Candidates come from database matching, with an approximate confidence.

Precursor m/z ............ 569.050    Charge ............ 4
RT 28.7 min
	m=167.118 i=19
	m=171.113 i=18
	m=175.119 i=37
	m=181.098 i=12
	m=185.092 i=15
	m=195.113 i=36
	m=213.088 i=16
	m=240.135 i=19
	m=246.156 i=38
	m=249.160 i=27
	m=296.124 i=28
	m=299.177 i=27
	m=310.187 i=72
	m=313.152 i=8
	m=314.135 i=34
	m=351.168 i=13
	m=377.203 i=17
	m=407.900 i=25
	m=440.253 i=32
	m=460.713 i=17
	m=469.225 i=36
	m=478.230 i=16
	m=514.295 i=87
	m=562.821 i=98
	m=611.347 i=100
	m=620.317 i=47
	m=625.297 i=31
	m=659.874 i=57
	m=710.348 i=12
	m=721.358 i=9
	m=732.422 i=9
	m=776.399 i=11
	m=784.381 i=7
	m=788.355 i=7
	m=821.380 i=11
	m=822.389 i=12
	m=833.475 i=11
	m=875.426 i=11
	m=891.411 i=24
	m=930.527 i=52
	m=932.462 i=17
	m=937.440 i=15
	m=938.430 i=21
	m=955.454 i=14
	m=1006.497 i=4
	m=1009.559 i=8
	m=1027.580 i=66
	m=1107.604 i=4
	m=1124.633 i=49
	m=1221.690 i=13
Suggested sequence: QKEQQPTDPPPPPTNLKTEK
Estimated confidence: probable, 90%
Elemental formula: C99H161N27O34; Intensity explained: 69%; Backbone bonds with an ion: 8 of 19; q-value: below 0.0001; Organism: Mus musculus; Stretches of unproven order: Q1-D8, N15-K17, T18-K20
Explained peaks:
- 611.347: y11 2+
- 562.821: y10 2+
- 514.295: y9 2+
- 1027.580: y9
- 659.874: y12 2+
- 930.527: y8
- 1124.633: y10
- 469.225: b8-H2O 2+
- 195.113: internal PP
- 314.135: internal PTD
- 440.253: y12 3+
- 625.297: b5-NH3
- 296.124: internal PTD-H2O
- 407.900: y11 3+
- 938.430: b8-NH3
- 240.135: b2-NH3
- 167.118: internal PP-CO
- 377.203: y3
- 478.230: b8 2+
- 213.088: internal DP
- 937.440: b8-H2O
- 185.092: b3-NH3 2+
- 955.454: b8
- 1221.690: y11
- 833.475: y7
- 721.358: b6-H2O
- 732.422: y6
- 313.152: b5-NH3 2+
- 1107.604: y10-NH3

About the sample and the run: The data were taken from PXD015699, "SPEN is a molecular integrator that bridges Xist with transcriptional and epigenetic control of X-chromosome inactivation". The sample was obtained from Mus musculus. Sample conditions: material: nuclear extract; extract: GFP-trap immunoprecipitate. The proteins had been digested by trypsin. Peptides were fragmented with HCD and the spectra were recorded on Q Exactive HF-X.